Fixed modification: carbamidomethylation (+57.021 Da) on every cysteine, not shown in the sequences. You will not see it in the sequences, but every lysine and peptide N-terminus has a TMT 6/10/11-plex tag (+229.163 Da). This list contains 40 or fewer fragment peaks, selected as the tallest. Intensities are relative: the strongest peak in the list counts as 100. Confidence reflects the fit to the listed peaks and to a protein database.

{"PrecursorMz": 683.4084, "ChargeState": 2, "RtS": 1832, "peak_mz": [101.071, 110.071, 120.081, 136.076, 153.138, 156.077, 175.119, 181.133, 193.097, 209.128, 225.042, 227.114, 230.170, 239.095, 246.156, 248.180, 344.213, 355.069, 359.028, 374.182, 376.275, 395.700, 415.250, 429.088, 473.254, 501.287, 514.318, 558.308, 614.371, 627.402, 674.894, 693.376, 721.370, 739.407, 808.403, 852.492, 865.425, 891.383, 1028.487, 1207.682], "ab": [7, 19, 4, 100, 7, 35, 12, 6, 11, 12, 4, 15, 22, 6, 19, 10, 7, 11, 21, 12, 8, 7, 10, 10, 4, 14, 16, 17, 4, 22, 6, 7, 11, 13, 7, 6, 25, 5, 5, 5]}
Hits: {"NAVLPPAVEAR": "99%"}
PTMs: only the fixed ones
Formula: C58[13C]4H105N16[15N]O17
Matched intensity: 24%
Cleavages seen: 6 of 10
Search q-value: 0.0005
From protein: Transketolase (tkt, A0ABX6NI42)
Organism: Oceanidesulfovibrio marinus
Precursor neutral mass: 1364.802 Da
Order not shown by the fragments: P5-E9
Annotation:
175.119: y1
246.156: y2
739.407: y7
852.492: y8
344.213: b1
415.250: b2
514.318: b3
627.402: b4
674.894: parent-NH3++
230.170: cleaved tag

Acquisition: Sampled organism(s): Oceanidesulfovibrio marinus. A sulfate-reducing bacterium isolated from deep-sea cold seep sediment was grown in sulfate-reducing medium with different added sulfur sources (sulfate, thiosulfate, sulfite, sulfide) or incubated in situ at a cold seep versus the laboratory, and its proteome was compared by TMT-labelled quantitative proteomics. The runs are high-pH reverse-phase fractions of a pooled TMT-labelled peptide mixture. Conditions of this sample: run type: fraction series; strain: CS1; material: cells. The digestion used trypsin. For these measurements the instrument was Q Exactive Plus and fragmentation was done by HCD.